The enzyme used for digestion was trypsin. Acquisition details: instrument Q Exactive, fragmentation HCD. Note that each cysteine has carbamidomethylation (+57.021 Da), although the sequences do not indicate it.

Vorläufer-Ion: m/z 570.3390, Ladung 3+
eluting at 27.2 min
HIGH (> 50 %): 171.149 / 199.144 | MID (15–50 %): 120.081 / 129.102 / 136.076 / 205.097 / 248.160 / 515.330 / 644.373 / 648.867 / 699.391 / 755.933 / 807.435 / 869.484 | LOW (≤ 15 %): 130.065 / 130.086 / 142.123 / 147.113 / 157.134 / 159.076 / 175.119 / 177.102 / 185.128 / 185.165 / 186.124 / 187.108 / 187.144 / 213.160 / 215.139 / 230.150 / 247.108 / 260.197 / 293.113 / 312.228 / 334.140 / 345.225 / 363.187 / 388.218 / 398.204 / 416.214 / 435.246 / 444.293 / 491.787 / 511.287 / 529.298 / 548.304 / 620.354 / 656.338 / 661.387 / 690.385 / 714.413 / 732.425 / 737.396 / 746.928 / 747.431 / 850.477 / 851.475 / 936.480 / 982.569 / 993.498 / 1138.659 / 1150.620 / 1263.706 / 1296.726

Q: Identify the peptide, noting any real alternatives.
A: VVITGTGVIHALGKDTK, 99%

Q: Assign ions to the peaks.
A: 171.149 = a(2), 199.144 = b(2), 699.391 = y(14)^2, 248.160 = y(2), 755.933 = y(15)^2, 129.102 = y(1)-H2O, 869.484 = y(8), 648.867 = y(13)^2, 982.569 = y(9), 732.425 = y(7), 147.113 = y(1), 215.139 = int IT, 187.144 = int IT-CO, 548.304 = y(5), 185.165 = int VI-CO, 185.128 = int AL, 661.387 = y(6), 747.431 = y(15)-H2O^2 13C, 746.928 = y(15)-H2O^2, 157.134 = int AL-CO, 690.385 = y(14)-H2O^2, 363.187 = y(3), 851.475 = y(8)-H2O, 130.086 = y(1)-NH3, 230.150 = y(2)-H2O, 1138.659 = y(11), 1296.726 = y(13), 312.228 = b(3), 620.354 = y(12)^2, 186.124 = int GK, 213.160 = int VI, 491.787 = y(9)^2, 714.413 = y(7)-H2O, 159.076 = int TG, 435.246 = y(8)^2
Looks chimeric with: FGEYEAVAVR, 2+, precursor 570.79. Ions: 175.119 = y(1), 205.097 = b(2), 334.140 = b(3), 345.225 = y(3), 444.293 = y(4), 515.330 = y(5), 644.373 = y(6), 807.435 = y(7), 936.480 = y(8), 993.498 = y(9)